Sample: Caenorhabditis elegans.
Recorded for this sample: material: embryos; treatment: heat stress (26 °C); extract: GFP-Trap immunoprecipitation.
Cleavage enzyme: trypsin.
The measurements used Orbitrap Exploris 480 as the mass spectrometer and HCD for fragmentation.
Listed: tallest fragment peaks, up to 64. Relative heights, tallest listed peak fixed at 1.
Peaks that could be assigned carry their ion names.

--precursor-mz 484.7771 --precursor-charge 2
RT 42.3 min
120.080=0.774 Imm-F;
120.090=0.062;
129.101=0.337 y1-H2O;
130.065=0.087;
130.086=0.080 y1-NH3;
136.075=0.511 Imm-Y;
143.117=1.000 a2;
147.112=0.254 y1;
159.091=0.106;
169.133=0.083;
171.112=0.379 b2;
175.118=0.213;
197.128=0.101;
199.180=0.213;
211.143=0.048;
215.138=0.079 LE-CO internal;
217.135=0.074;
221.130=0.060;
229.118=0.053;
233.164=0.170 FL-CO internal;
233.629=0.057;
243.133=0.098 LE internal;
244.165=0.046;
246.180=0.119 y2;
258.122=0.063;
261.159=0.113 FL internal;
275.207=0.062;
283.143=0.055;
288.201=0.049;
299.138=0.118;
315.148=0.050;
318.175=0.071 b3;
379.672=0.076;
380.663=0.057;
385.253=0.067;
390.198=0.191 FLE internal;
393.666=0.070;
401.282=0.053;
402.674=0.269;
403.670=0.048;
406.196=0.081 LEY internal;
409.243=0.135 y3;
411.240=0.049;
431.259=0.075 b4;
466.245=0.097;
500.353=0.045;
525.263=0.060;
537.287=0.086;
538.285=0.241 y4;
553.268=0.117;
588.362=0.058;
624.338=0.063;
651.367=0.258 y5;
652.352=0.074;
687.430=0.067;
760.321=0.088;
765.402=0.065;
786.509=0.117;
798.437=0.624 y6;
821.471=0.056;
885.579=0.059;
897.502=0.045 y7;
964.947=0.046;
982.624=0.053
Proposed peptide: AVFLEYVK [secure, 99%]
PTMs: none
Cleavages seen: 7 of 7
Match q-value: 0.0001
Observed mass: 967.540 Da